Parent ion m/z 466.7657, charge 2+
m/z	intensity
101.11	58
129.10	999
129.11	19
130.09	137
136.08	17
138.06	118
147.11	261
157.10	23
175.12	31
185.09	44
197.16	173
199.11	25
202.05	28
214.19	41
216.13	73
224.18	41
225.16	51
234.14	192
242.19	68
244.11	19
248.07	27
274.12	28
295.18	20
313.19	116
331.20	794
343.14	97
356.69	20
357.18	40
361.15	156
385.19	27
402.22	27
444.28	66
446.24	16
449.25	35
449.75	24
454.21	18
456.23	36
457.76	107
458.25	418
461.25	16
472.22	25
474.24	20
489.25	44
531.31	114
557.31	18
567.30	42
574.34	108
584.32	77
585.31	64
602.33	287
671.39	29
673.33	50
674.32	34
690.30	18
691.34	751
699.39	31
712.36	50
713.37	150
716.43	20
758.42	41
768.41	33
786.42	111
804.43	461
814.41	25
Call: KIC(cam)SLPSK
Reliability: 99%
Mods: carbamidomethylation on C3
Formula: C40H73N11O12S
Cleavages seen: 7 of 7
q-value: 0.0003
Residues the ladder does not order: none
Fragment assignments: 147.11 is y1+, 234.14 is y2+, 331.20 is y3+, 444.28 is y4+, 531.31 is y5+, 691.34 is y6+, 804.43 is y7+, 242.19 is b2+, 402.22 is b3+, 489.25 is b4+, 602.33 is b5+, 699.39 is b6+, 786.42 is b7+, 129.10 is y1-H2O+, 130.09 is y1-NH3+, 216.13 is y2-H2O+, 313.19 is y3-H2O+, 673.33 is y6-H2O+, 674.32 is y6-NH3+, 224.18 is b2-H2O+, 225.16 is b2-NH3+, 385.19 is b3-NH3+, 472.22 is b4-NH3+, 584.32 is b5-H2O+, 585.31 is b5-NH3+, 768.41 is b7-H2O+, 101.11 is a1+, 214.19 is a2+, 461.25 is a4+, 574.34 is a5+, 671.39 is a6+, 758.42 is a7+, 457.76 is prec-H2O++, 458.25 is prec-NH3++, 157.10 is PS-CO internal, 185.09 is PS internal, 248.07 is C(cam)S internal, 274.12 is IC(cam) internal, 343.14 is IC(cam)S-H2O internal, 361.15 is IC(cam)S internal, 474.24 is IC(cam)SL internal

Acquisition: Recorded for this sample: run type: standard; material: synthetic tryptic peptide pool. The peptide ions were fragmented by HCD; the mass spectrometer was Orbitrap Fusion ETD. Sample: chemically synthesised peptides.